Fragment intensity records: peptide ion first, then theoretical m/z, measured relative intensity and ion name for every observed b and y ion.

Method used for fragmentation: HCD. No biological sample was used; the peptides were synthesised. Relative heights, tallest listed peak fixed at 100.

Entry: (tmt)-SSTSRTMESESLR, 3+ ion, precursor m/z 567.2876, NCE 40
175.119 100 y1
288.203 9 y2
317.202 9 b1
374.711 15 b5^2
375.235 37 y3
404.234 16 b2
490.755 5 b7^2
504.278 6 y4
505.282 26 b3
555.277 22 b8^2
591.310 49 y5
592.314 27 b4
598.793 17 b9^2
663.314 50 b10^2
692.330 10 y12^2
706.830 49 b11^2
720.352 40 y6
763.372 21 b12^2
851.393 27 y7
952.440 26 y8

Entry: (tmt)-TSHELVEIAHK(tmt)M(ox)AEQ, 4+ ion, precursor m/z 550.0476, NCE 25
147.076 11 y1
278.158 44 b3^2
342.679 100 b4^2
399.221 44 b5^2
448.756 11 b6^2
513.277 11 b7^2
555.309 22 b3
651.340 22 y9^2
684.371 11 b14^3
700.874 33 y10^2
757.416 33 y11^2
821.937 11 y12^2

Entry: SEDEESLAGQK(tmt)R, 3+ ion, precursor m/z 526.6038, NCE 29
217.082 15 b2
332.109 5 b3
359.232 3 y4^2
394.751 6 y5^2
451.293 6 y6^2
461.151 1 b4
494.809 24 y7^2
559.330 23 y8^2
623.851 26 y9^2
681.365 100 y10^2
745.886 3 y11^2

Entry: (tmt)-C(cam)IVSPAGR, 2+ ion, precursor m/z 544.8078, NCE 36
175.119 64 y1
390.201 64 b1
400.230 20 y4
487.262 30 y5
503.285 52 b2
586.331 48 y6
602.353 57 b3
689.385 100 b4
699.415 41 y7
857.475 37 b6
914.497 29 b7

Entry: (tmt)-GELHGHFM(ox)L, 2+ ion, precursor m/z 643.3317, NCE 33
279.137 10 y2
287.192 1 b1
333.692 2 b4^2
362.203 12 b5^2
416.234 16 b2
426.206 18 y3
430.732 100 b6^2
504.267 79 b7^2
529.318 19 b3
563.265 10 y4
577.784 56 b8^2
620.286 14 y5
666.377 38 b4
723.399 39 b5
757.345 4 y6
860.458 23 b6
870.429 1 y7
1007.526 4 b7